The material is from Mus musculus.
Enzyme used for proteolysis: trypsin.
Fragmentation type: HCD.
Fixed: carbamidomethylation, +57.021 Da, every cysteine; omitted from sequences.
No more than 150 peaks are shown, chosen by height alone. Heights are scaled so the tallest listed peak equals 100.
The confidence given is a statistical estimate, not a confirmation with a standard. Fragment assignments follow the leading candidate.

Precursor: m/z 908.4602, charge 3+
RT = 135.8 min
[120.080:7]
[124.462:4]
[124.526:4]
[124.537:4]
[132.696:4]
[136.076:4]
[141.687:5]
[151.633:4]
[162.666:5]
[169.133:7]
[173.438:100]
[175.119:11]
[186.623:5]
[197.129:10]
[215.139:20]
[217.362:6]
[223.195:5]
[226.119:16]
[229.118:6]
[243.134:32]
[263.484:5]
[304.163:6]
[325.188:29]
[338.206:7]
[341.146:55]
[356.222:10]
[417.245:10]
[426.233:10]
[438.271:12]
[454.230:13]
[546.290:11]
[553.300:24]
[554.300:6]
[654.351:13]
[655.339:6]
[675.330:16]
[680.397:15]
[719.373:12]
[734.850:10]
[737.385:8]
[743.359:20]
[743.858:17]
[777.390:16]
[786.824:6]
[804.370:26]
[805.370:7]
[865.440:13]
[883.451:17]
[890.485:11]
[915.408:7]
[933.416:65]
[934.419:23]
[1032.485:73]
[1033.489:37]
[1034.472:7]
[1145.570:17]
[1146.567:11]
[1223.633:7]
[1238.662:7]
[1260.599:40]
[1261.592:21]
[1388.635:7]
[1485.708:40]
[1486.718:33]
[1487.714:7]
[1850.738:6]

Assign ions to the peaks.
169.13,int. PV-28
175.12,y1
197.13,int. PV
215.14,a2
226.12,int. QP
229.12,int. LD
243.13,b2
304.16,y2
325.19,int. PVQ
338.21,b3-18
341.15,int. PQD
356.22,b3
417.25,y3
438.27,int. LPVQ
454.23,int. PQDI
546.29,y4
553.30,int. PVQLD
554.30,int. PVQLD M+1
675.33,y5
680.40,b6
734.85,y12-17^2+
743.36,y12^2+
743.86,y12^2+ M+1
804.37,y6
805.37,y6 M+1
865.44,y22^3+
915.41,y7-18
933.42,y7
934.42,y7 M+1
1032.49,y8
1033.49,y8 M+1
1145.57,y9
1146.57,y9 M+1
1238.66,b11
1260.60,y10
1261.59,y10 M+1
1485.71,y12
1486.72,y12 M+1
1487.71,y12 M+2

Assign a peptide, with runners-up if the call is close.
ELLPVQLDTTQPQDIVEEEELER
Conf.: confident